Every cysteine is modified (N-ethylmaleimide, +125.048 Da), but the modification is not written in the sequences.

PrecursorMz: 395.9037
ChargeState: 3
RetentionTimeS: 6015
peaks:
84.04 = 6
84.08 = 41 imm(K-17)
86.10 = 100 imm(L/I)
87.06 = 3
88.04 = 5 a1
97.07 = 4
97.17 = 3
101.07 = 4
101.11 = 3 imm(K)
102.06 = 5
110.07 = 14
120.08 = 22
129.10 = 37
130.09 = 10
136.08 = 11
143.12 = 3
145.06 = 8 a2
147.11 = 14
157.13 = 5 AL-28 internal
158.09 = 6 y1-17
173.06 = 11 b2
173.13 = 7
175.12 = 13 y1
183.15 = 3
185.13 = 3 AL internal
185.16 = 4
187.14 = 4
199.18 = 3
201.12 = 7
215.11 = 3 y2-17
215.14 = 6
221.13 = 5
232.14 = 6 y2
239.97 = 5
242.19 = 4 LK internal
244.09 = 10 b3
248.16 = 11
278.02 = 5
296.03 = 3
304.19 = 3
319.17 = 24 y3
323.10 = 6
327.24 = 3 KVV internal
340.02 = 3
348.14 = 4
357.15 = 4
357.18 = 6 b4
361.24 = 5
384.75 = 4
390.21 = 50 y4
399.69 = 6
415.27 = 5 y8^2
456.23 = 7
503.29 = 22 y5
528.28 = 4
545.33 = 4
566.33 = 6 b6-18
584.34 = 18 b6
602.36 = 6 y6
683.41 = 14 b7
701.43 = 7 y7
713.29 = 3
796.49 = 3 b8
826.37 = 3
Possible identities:
1) DGALKVVLASGR 0.99
PTMs: none; Calculated mass: 1184.6877 Da; Precursor error: +1.3 ppm; Matched intensity: 60%; Bonds covered: 10 of 11; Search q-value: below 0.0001; Order taken from the database: D1-G2

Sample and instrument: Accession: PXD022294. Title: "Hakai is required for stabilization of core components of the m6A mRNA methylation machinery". The sample originates from Drosophila melanogaster. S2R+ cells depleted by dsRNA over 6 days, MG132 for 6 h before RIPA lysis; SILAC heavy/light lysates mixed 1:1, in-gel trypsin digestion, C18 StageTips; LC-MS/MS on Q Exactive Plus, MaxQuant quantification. Recorded for this sample: strain: S2R+; material: cells; genotype: control knockdown (lacZ dsRNA). Enzyme: trypsin. MS2 spectra: HCD, acquired on Q Exactive Plus.